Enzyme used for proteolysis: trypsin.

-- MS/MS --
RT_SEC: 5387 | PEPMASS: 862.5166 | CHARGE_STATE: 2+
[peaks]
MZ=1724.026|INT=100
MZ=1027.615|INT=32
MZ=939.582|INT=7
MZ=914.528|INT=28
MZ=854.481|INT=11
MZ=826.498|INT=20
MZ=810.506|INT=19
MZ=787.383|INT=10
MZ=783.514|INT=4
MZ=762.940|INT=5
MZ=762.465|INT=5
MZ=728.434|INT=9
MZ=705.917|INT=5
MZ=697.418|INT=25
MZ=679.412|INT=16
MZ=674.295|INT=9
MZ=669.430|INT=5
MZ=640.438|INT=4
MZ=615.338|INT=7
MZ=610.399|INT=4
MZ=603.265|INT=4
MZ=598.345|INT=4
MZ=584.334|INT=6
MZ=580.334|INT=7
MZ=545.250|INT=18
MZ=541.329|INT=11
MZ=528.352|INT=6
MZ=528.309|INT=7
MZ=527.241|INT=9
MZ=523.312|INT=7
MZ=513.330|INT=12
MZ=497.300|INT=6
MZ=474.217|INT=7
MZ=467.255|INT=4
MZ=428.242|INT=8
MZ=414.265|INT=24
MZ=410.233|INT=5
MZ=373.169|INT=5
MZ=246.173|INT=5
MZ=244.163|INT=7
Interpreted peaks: 244.163 y2 | 410.233 b5-H2O | 414.265 y4 | 428.242 b5 | 523.312 b6-H2O | 528.309 y5 | 541.329 b6 | 580.334 b7-H2O | 598.345 b7 | 615.338 y6 | 679.412 b8-H2O | 697.418 b8 | 705.917 y15(2+) | 728.434 y7 | 762.465 y16(2+) | 810.506 b9 | 914.528 y9 | 1027.615 y10 | 1724.026 p
Peptide call: LSLGGLGVISVLSNVAPK
Confidence: confident, 99%
Calculated mass: 1723.0244 Da; Intensity explained: 67%; Backbone bonds with an ion: 12 of 17; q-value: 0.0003; Measured neutral mass: 1723.019 Da